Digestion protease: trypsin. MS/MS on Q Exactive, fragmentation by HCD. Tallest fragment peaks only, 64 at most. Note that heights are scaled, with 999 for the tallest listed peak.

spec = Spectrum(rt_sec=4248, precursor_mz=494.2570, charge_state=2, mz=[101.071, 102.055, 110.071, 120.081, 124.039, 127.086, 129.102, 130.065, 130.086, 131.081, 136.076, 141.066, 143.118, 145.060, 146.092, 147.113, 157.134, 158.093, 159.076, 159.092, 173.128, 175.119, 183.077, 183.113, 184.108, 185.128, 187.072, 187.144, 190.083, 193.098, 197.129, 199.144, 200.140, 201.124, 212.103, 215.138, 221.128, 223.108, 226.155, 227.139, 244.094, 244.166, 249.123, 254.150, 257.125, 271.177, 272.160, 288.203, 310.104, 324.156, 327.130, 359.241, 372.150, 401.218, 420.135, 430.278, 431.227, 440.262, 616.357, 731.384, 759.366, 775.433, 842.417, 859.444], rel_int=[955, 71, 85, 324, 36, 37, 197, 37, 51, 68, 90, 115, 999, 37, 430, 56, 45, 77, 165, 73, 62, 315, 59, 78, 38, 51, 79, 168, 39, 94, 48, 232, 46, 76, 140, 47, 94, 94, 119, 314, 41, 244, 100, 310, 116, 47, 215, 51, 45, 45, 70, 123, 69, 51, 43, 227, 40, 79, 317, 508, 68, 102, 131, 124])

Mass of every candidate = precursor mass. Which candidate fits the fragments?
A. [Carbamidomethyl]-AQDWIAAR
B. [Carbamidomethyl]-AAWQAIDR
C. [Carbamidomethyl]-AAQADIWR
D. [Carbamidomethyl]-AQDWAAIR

The answer is D, [Carbamidomethyl]-AQDWAAIR. Series b and y, matched ions: 7 for A, 2 for B, 2 for C and 9 for D.

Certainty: 90%
Interpreted peaks:
| m/z | ion |
|---|---|
| 101.07 | a1+ |
| 158.09 | y1-NH3+ |
| 159.09 | imm(W) |
| 175.12 | y1+ |
| 257.13 | b2+ |
| 271.18 | y2-NH3+ |
| 288.20 | y2+ |
| 359.24 | y3+ |
| 372.15 | b3+ |
| 430.28 | y4+ |
| 616.36 | y5+ |
| 731.38 | y6+ |
| 842.42 | y7-NH3+ |
| 859.44 | y7+ |